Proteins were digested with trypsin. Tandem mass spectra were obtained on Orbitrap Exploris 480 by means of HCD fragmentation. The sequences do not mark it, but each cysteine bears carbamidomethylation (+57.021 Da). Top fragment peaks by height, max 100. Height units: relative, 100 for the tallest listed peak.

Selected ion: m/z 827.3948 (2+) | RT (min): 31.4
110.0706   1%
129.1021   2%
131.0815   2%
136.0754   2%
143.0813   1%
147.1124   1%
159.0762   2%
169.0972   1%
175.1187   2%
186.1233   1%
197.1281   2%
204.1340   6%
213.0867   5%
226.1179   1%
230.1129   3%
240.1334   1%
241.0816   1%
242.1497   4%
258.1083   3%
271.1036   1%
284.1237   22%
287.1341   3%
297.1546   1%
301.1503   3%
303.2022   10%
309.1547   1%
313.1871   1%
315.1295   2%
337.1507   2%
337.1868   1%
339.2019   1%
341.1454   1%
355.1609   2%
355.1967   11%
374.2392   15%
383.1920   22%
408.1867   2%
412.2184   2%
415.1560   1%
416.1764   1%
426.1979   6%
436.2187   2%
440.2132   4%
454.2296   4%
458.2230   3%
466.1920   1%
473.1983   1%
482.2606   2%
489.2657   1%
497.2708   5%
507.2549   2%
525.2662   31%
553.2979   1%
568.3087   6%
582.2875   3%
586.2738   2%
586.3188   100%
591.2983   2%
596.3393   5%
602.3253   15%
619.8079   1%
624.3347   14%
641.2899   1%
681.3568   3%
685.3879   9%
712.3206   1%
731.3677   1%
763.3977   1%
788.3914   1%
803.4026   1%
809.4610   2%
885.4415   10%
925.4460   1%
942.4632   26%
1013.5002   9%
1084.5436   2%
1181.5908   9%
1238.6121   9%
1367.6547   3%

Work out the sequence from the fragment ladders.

Neutral mass 1652.775 Da (precursor m/z 827.3948, 2+).

y ladder as read from the C-terminus, with water plus a proton (19.018) as the base:
y1 175.1187: +156.1009 = R
y? 602.3253: +427.2066 = a gap, not read here
y? 731.3677: +129.0424 = E
y? 788.3914: +57.0237 = G
y? 885.4415: +97.0501 = P
y? 942.4632: +57.0217 = G
y? 1013.5002: +71.0370 = A
y? 1084.5436: +71.0434 = A
y? 1181.5908: +97.0472 = P
y? 1238.6121: +57.0213 = G
y? 1367.6547: +129.0426 = E
Subtracting the last y ion from MH+: 286.13 = a gap, not read here

The b ions, taken from the N-terminus, build up from a proton (1.007):
b2 159.0762: +158.0689 = a gap (could be A + S, or G + T, in either order)
b3 287.1341: +128.0579 = Q
b4 416.1764: +129.0423 = E
b5 473.1983: +57.0219 = G
b7 641.2899: +168.0916 = a gap (could be A + P, in either order)
b8 712.3206: +71.0307 = A

The steps fix [158.0689 Da]QEGPAAGPGE[427.2066 Da]R, where a mass stands for residues that they leave open.

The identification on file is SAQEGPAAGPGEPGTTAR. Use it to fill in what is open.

158.0689 Da is SA, whose residues add up to 158.069.
427.2066 Da is PGTTA, whose residues add up to 427.207.
The whole peptide comes to 1652.775 Da, against 1652.775 measured.

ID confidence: secure
Marked peaks:
- y10, 942.4632
- internal EGP, 284.1237
- y6, 602.3253
- y9, 885.4415
- y13, 1181.5908
- y11, 1013.5002
- y14, 1238.6121
- y15, 1367.6547
- y13-H2O++, 582.2875
- b3, 287.1341
- internal EGPA, 355.1609
- y13++, 591.2983
- b2, 159.0762
- y11++, 507.2549
- a2, 131.0815
- y1, 175.1187
- y12, 1084.5436
- internal QEG, 315.1295
- b8, 712.3206
- internal GPGE, 341.1454
- internal GPA, 226.1179
- internal PAA, 240.1334
- y14++, 619.8079
- internal GPAA, 297.1546
- b5, 473.1983
- y7, 731.3677
- b7, 641.2899
- b4, 416.1764
- y8, 788.3914